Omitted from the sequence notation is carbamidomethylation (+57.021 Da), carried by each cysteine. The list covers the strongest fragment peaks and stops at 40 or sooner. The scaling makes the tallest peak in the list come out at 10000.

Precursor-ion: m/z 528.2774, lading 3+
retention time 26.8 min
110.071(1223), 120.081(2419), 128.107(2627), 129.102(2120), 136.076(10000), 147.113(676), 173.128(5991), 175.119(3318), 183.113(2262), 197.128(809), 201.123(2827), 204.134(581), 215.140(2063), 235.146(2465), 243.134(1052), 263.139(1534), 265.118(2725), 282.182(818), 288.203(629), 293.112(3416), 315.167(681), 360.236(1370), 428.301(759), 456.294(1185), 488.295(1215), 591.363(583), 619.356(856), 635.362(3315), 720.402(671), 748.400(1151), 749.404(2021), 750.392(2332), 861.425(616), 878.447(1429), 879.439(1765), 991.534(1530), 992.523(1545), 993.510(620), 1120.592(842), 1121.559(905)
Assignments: {"y1+": 175.119, "y3+": 360.236, "y4+": 488.295, "y5+": 635.362, "y6+": 749.404, "y7+": 878.447, "y8+": 991.534, "b2+": 201.123, "y7-NH3+": 861.425, "b2-H2O+": 183.113, "b3-H2O+": 282.182, "a2+": 173.128, "int. EL-CO": 215.140, "int. VY-CO": 235.146, "int. EL": 243.134, "int. VY": 263.139, "int. YE-CO": 265.118, "int. YE": 293.112, "imm F": 120.081, "imm Y": 136.076}
Candidate: VTVYELENFQGKR 0.99
Error: -3.0 ppm; Cleavages seen: 8 of 12; Source protein: Beta-crystallin B3 (Crybb3, Q9JJU9); Position in protein: 26-38

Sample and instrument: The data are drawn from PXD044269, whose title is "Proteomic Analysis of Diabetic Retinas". The sample was taken from Mus musculus. Conditions of this sample: strain: C57BL/6J; material: retina; extract: global proteome (no glycan enrichment). enzyme=trypsin. Spectra were recorded on LTQ Orbitrap Velos using HCD fragmentation.